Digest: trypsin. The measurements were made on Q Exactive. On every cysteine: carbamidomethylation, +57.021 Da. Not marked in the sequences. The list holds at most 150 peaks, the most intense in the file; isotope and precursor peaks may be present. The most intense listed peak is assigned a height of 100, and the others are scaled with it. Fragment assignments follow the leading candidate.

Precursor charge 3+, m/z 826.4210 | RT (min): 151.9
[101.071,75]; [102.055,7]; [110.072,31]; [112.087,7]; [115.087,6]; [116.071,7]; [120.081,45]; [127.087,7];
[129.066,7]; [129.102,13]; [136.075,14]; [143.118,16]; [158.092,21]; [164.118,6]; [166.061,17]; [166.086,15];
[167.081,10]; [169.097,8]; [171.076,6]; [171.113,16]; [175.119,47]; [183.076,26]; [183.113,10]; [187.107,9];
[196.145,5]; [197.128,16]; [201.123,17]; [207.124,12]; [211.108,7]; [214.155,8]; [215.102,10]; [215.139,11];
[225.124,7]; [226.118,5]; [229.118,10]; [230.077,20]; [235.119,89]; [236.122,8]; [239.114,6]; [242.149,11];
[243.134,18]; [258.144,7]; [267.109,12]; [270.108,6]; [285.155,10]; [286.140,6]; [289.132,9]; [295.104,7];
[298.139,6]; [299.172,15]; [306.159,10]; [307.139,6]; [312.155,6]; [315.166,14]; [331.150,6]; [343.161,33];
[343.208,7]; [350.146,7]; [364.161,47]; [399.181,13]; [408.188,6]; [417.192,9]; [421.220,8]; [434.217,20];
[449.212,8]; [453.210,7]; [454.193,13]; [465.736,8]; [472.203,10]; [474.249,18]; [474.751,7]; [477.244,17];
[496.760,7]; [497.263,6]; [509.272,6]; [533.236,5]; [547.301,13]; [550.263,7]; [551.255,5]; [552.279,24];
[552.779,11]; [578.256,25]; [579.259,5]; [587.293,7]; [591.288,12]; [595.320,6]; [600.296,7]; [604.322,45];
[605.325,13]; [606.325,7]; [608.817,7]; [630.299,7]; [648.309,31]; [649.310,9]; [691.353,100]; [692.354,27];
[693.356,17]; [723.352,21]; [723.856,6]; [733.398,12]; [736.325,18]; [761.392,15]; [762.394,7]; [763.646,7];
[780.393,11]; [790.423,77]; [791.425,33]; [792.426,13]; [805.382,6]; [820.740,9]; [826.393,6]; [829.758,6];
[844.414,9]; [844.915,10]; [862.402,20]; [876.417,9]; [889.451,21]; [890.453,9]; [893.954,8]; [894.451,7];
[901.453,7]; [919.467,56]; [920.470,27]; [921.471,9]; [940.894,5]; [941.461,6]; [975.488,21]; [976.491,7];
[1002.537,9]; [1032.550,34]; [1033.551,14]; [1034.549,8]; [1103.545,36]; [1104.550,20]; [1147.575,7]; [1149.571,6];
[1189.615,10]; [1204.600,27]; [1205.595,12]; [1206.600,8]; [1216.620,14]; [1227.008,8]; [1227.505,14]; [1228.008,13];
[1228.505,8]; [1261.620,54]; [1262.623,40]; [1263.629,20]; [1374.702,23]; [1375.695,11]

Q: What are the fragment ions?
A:
- 175.119: y1 +R
- 306.159: y2 +M
- 434.217: y3 +Q
- 547.301: y4 +I
- 604.322: y5 +G
- 790.423: y7 +VS
- 919.467: y8 +E
- 1032.550: y9 +L
- 1147.575: y10 +D
- 1204.600: y11 +G
- 1261.620: y12 +G
- 1374.702: y13 +I
- 215.102: b2 +VD
- 312.155: b3 +P
- 449.212: b4 +H
- 578.256: b5 +E
- 805.382: b7 +IN
- 862.402: b8 +G
- 975.488: b9 +L
- 1103.545: b10 +Q
- 552.279: b10²⁺
- 1216.620: b11 +I
- 608.817: b11²⁺
- 723.352: b14²⁺ +GGD
- 844.414: b16²⁺ +LE
- 893.954: b17²⁺ +V
- 158.092: y1-NH3
- 289.132: y2-NH3
- 417.192: y3-NH3
- 587.293: y5-NH3
- 901.453: y8-H2O
- 187.107: a2
- 421.220: a4
- 550.263: a5
- 820.740: precursor-NH3³⁺
- 143.118: int GL-CO
- 171.113: int GL
- 201.123: int DL-CO
- 207.124: int PH-CO
- 214.155: int LQ-CO
- 215.139: int EI-CO
- 225.124: int EI-H2O
- 229.118: int DL
- 230.077: int GGD
- 235.119: int PH
- 239.114: int HE-CO
- 242.149: int LQ
- 243.134: int EI
- 258.144: int SGI
- 267.109: int HE
- 285.155: int ING
- 286.140: int GDL
- 299.172: int GLQ
- 343.161: int IGGD
- 350.146: int DPH
- 364.161: int PHE
- 477.244: int PHEI
- 591.288: int PHEIN
- 648.309: int PHEING
- 101.071: imm Q
- 102.055: imm E
- 110.072: imm H
- 112.087: imm R-NH3
- 236.122: int PH 13C
- 552.779: b10²⁺ 13C
- 579.259: b5 13C
- 605.325: y5 13C
- 606.325: y5 13C2
- 649.310: int PHEING 13C
- 723.856: b14²⁺ 13C
- 791.425: y7 13C
- 792.426: y7 13C2
- 844.915: b16²⁺ 13C
- 894.451: b17²⁺ 13C
- 920.470: y8 13C
- 921.471: y8 13C2
- 976.491: b9 13C
- 1033.551: y9 13C
- 1034.549: y9 13C2
- 1104.550: b10 13C
- 1205.595: y11 13C
- 1206.600: y11 13C2
- 1262.623: y12 13C
- 1263.629: y12 13C2
- 1375.695: y13 13C

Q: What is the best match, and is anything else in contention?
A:
* VDPHEINGLQIGGDLEVSGIQMR (almost certain, 99%)

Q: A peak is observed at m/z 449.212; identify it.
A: Identity of m/z 449.212: b4 - the first 4 residues (VDPH), charge 1+.

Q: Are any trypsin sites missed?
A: No missed sites.